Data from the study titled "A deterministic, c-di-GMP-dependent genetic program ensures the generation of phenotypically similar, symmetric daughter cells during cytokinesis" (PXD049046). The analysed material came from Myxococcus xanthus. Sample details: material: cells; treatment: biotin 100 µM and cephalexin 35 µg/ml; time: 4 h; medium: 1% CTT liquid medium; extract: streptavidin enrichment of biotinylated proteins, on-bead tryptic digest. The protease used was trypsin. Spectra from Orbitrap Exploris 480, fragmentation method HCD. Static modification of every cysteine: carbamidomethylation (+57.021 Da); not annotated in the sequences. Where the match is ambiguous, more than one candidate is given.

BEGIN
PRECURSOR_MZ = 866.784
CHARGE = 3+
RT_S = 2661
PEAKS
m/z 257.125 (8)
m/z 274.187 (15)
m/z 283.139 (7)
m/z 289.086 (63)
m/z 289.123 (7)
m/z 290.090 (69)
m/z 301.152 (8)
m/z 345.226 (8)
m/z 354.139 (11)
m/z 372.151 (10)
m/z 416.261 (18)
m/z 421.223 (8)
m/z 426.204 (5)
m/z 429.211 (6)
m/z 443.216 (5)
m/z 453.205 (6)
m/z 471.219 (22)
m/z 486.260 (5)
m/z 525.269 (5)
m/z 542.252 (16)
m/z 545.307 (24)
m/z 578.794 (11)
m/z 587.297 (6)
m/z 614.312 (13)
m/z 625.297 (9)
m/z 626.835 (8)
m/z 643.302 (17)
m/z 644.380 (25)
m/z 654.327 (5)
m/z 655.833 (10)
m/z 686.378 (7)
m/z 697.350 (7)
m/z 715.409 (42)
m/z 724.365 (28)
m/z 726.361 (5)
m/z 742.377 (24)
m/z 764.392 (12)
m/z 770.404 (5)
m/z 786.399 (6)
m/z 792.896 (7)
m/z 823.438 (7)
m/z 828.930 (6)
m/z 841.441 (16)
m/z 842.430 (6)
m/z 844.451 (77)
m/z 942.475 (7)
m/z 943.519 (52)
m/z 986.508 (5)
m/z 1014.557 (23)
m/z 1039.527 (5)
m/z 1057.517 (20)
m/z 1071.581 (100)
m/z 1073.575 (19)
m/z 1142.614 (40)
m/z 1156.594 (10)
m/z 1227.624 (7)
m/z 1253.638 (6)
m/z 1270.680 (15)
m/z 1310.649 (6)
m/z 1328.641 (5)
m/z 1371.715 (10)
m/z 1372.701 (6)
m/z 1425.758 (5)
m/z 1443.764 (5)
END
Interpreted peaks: 274.187 [y2 +VR] | 345.226 [y3 +A] | 416.261 [y4 +A] | 545.307 [y5 +E] | 644.380 [y6 +V] | 715.409 [y7 +A] | 844.451 [y8 +E] | 943.519 [y9 +V] | 1014.557 [y10 +A] | 1071.581 [y11 +G] | 1142.614 [y12 +A] | 1270.680 [y13 +Q] | 1371.715 [y14 +T] | 828.930 [y17++ +DVA] | 257.125 [b4] | 372.151 [b5 +D] | 471.219 [b6 +V] | 542.252 [b7 +A] | 643.302 [b8 +T] | 742.377 [b9 +V] | 841.441 [b10 +V] | 1057.517 [b12 +TD] | 1156.594 [b13 +V] | 1227.624 [b14 +A] | 1253.638 [y13-NH3] | 626.835 [y13-H2O++] | 354.139 [b5-H2O] | 453.205 [b6-H2O] | 625.297 [b8-H2O] | 724.365 [b9-H2O] | 823.438 [b10-H2O] | 1310.649 [b15-H2O] | 283.139 [ATQ-H2O internal] | 301.152 [ATQ internal]
Top candidate: AGGADVATVVTDVATQAGAVEAVEAAVR (99%)
Modified residues: none | Formula: C109H184N32O41 | Calculated mass: 2597.3297 Da | Intensity explained: 68% | Cleavages seen: 23 of 27 | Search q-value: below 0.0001 | Species: Myxococcus xanthus | Observed mass: 2597.330 Da | Stretches of unproven order: A1-A4, V27-R28